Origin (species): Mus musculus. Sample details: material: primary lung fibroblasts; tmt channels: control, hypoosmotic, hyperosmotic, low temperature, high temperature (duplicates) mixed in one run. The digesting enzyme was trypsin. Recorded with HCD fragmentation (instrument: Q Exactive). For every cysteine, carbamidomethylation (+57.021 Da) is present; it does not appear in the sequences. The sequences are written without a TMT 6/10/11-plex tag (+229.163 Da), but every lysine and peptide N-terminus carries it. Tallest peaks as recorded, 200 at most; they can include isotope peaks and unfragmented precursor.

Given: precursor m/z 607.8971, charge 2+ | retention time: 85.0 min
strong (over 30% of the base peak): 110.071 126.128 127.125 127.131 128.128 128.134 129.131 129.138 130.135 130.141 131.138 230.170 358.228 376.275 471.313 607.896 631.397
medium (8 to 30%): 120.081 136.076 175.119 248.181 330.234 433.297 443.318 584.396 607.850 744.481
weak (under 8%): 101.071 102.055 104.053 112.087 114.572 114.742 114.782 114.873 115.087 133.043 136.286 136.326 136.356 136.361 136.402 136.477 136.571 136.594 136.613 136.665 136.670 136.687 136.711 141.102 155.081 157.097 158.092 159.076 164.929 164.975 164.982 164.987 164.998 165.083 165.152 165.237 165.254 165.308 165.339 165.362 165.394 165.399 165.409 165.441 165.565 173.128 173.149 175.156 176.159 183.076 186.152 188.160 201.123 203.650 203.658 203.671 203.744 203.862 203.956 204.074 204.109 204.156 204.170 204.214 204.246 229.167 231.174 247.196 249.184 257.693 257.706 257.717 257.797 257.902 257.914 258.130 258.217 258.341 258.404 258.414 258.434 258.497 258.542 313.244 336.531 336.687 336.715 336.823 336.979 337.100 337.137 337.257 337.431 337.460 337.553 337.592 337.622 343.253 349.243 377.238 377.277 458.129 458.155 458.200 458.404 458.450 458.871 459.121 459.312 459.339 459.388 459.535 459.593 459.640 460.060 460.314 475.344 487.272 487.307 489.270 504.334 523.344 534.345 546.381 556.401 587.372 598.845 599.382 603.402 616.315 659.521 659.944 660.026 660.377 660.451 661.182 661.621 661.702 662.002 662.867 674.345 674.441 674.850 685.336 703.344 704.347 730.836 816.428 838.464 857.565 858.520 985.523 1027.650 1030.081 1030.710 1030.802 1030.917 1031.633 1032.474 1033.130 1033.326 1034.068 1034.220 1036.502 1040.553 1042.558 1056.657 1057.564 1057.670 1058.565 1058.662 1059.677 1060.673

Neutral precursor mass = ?
First m/z − 1.00728, then × 2: 1213.780 Da.

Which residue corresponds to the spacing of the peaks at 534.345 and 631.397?
The two peaks differ by 97.052; this matches proline (P), residue mass 97.053.

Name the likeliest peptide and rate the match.
QLIPTGK (confidence 99%)

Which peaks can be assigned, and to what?
* 129.131 = tag reporter
* 128.134 = tag reporter
* 230.170 = cleaved tag
* 129.138 = tag reporter
* 130.135 = tag reporter
* 127.125 = tag reporter
* 127.131 = tag reporter
* 128.128 = tag reporter
* 631.397 = y4
* 126.128 = tag reporter
* 471.313 = b2
* 358.228 = b1
* 130.141 = tag reporter
* 376.275 = y1
* 607.896 = p^2
* 131.138 = tag reporter
* 584.396 = b3
* 433.297 = y2
* 330.234 = a1
* 744.481 = y5
* 443.318 = a2
* 556.401 = a3
* 101.071 = immonium Q
* 377.277 = y1+i
* 231.174 = cleaved tag+i
* 534.345 = y3
* 857.565 = y6
* 599.382 = p-NH3^2

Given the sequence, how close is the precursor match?
Computed m/z 607.8973, giving -0.3 ppm error.

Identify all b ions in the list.
b1, b2 and b3.